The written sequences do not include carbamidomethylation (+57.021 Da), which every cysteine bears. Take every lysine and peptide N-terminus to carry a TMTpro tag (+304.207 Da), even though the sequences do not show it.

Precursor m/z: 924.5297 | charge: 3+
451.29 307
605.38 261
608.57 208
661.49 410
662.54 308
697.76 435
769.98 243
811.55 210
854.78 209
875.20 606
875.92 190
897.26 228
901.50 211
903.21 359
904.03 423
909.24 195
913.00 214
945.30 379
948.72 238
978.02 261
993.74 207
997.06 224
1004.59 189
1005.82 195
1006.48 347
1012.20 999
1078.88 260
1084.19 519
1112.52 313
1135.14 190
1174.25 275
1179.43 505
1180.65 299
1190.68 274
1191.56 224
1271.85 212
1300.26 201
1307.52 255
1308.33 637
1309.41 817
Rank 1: unknown
Observed mass: 2770.567 Da

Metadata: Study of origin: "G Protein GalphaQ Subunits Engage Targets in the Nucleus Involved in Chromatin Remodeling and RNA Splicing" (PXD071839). Derived from Homo sapiens. The sample: strain: HEK293A; material: cells; extract: streptavidin pulldown of biotinylated proteins; multiplexed conditions: Galphaq(Q209L)-TurboID, Galphaq(wild type)-TurboID, TurboID-CaaX control. Digestion protease: trypsin. Fragmentation by CID; spectra measured on Orbitrap Fusion. Fragment m/z values are accurate only to about 0.5.